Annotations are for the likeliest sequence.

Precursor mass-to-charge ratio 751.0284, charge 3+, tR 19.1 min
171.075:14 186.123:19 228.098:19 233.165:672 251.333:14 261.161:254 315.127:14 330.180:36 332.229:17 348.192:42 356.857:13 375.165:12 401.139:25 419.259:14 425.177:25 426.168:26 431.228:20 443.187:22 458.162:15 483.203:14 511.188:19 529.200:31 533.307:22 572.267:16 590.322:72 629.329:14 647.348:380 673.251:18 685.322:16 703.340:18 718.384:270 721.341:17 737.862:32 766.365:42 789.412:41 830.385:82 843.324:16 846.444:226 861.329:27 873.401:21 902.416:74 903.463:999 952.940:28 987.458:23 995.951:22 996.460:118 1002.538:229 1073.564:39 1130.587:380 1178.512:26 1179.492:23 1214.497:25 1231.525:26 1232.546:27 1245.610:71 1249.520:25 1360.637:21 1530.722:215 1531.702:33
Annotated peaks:
- 332.229: y3 +GKK
- 419.259: y4 +S
- 533.307: y6 +GG
- 590.322: y7 +G
- 647.348: y8 +G
- 718.384: y9 +A
- 789.412: y10 +A
- 846.444: y11 +G
- 903.463: y12 +G
- 1002.538: y13 +V
- 1073.564: y14 +A
- 1130.587: y15 +G
- 1245.610: y16 +N[Deamidated]
- 1530.722: y21
- 873.401: y24^2+ +SGA
- 995.951: y27^2+ +STG
- 261.161: b2 +FL
- 348.192: b3 +S
- 721.341: b8
- 1178.512: b15
- 1249.520: b16 +A
- 629.329: y8-H2O
- 987.458: y27-NH3^2+
- 330.180: b3-H2O
- 431.228: b4-H2O
- 703.340: b8-H2O
- 1231.525: b16-H2O
- 233.165: a2
- 186.123: int GK
What it could be:
1) FLSTGSGAGGGGGN[Deamidated]GAVGGAAGGGGSGKK 0.98
Modified residues: deamidation on N14
Elemental formula: C91H147N31O36
Precursor error: +0.4 ppm
Bond coverage: 17 of 28
Protein match: Exocyst complex component Sec10 (SMACR_02777, A0A8S9A1X8)
Species: Sordaria macrospora
Observed mass: 2250.063 Da
Residues the ladder does not order: F1-L2, T4-G5, S6-A8, G27-K29

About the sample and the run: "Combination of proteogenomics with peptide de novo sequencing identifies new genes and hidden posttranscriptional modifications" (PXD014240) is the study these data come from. Source species: Sordaria macrospora. Experimental condition: strain: R19027 (wild type); genotype: wild type; genome: PRJNA391581; material: mycelium; time: 7 days; medium: BMM liquid medium; method: trypsin digestion, pH 8. Protease: trypsin.